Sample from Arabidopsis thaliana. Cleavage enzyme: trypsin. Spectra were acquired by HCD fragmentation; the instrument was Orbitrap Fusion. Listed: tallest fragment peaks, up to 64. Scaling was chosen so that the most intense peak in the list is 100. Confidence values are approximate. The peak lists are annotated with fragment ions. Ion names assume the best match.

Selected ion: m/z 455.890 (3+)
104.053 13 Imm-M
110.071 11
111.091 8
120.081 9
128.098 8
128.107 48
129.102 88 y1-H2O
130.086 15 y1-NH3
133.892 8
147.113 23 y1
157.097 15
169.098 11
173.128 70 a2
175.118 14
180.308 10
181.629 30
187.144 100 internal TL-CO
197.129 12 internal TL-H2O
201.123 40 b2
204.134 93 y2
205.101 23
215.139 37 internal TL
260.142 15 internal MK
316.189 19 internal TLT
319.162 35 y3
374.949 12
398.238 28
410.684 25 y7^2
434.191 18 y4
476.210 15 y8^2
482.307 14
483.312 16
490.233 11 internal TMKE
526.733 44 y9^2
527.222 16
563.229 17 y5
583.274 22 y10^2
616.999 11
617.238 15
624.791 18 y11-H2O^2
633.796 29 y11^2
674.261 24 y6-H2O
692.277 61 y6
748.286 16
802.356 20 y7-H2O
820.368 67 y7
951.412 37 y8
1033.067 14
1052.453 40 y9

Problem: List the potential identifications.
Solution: VTLTMKEEDDGK, probability 0.99

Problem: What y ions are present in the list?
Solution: y1, y2, y3, y4, y5, y6, y7, y8, y9, y10 and y11.

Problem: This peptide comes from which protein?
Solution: Polyprotein of EF-Ts, chloroplastic (PETs, Q9SZD6), residues 313 to 324 (other genes whose proteins hold it: 1).

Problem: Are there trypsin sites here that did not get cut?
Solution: The chain stayed uncut after K6, which makes 1.

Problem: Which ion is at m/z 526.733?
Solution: Ion y9^2 is the peak at m/z 526.733: the last 9 residues (TMKEEDDGK), charge 2+.